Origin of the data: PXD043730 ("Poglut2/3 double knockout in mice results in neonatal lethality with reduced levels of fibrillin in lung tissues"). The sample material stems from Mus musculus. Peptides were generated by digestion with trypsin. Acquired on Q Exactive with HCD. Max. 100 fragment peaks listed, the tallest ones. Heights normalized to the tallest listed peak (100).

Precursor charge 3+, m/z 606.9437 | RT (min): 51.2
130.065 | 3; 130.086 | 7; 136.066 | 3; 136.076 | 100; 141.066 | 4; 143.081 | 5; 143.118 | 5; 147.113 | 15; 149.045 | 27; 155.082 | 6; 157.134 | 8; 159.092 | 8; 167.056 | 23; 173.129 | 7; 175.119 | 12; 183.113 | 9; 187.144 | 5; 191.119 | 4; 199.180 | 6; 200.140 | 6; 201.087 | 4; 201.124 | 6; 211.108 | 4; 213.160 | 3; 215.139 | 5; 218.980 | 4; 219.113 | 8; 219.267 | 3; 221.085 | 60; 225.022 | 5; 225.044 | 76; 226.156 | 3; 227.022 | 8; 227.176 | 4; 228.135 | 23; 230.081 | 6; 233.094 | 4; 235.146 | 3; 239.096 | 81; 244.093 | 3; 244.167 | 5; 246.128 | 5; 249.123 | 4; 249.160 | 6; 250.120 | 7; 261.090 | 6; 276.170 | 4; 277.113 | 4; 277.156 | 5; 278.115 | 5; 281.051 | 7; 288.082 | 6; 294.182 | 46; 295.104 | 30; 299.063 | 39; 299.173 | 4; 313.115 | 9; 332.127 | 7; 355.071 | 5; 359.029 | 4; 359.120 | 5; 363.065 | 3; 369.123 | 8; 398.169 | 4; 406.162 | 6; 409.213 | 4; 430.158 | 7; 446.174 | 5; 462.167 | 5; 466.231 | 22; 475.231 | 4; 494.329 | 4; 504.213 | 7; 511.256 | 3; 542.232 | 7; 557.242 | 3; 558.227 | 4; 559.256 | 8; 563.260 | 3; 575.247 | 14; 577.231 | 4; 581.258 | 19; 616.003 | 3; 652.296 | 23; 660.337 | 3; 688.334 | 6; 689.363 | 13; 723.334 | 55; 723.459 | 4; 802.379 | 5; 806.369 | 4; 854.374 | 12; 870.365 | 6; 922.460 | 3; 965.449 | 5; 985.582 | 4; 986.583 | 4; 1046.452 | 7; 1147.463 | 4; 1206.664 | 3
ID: LNM(ox)EAINYMAADGDFK, 99%
Mods: oxidation on M3
Elemental formula: C78H119N19O27S2
Intensity explained: 38%
Backbone bonds with an ion: 13 of 15
Taxon: Mus musculus
Precursor neutral mass: 1817.809 Da
Fragment annotation: {"147.113": "y1", "294.182": "y2", "409.213": "y3", "466.231": "y4", "581.258": "y5", "652.296": "y6", "723.334": "y7", "854.374": "y8", "228.135": "b2", "504.213": "b4", "575.247": "b5", "688.334": "b6", "802.379": "b7", "965.449": "b8", "130.086": "y1-NH3", "276.170": "y2-H2O", "277.156": "y2-NH3", "211.108": "b2-NH3", "511.256": "b5-CH4SO", "557.242": "b5-H2O", "558.227": "b5-NH3", "200.140": "a2", "660.337": "a6", "244.093": "int(ADG)", "288.082": "int(DGD)", "299.173": "int(AIN)", "359.120": "int(ADGD)", "462.167": "int(NM(ox)EA)", "136.076": "imm(Y)"}